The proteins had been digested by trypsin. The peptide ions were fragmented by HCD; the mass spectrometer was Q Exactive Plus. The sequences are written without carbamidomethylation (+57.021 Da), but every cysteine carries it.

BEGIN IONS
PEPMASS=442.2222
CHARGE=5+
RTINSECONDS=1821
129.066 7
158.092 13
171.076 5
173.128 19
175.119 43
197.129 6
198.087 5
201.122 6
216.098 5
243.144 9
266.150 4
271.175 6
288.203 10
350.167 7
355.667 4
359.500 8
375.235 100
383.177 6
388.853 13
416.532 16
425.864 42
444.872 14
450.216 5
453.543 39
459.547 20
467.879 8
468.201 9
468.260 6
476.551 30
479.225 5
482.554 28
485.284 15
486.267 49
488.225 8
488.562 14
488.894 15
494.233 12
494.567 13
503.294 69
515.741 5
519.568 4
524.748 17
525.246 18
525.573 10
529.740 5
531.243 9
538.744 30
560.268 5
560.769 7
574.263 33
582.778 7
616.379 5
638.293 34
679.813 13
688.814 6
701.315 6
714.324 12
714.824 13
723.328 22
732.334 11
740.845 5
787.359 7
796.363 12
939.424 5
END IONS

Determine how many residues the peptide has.
The peptide is 18 residues long.

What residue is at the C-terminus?
Arginine, symbol R.

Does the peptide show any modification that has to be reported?
No, none to report.

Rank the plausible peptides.
HWREWGSHAQTSQIQSIR 0.99

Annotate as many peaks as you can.
y3 375.235
y4 503.294
y4-NH3 486.267
y1 175.119
b10³⁺ 425.864
b10²⁺ 638.293
b9²⁺ 574.263
b8²⁺ 538.744
b12-H2O²⁺ 723.328
b11³⁺ 459.547
int(SI-CO) 173.128
b12³⁺ isotope 488.894
y4-H2O 485.284
b12³⁺ 488.562
y1-NH3 158.092
b11-H2O²⁺ 679.813
b13²⁺ 796.363
b12²⁺ 732.334
y2 288.203
y4-H2O²⁺ 243.144
b13³⁺ 531.243
int(WGSH) 468.201
b8³⁺ 359.500
b13-H2O²⁺ 787.359
int(SI) 201.122
y2-NH3 271.175
b11²⁺ 688.814
b9³⁺ 383.177
y5 616.379
b8-H2O²⁺ 529.740
int(SQ) 216.098
int(SQ-H2O) 198.087
b7 939.424

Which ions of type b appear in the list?
b7, b8, b9, b10, b11, b12 and b13.

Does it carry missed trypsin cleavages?
Missed cleavage count: 1; located after R3.

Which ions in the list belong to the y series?
y1, y2, y3, y4 and y5.

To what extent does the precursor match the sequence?
Expected m/z 442.2229; deviation -1.5 ppm.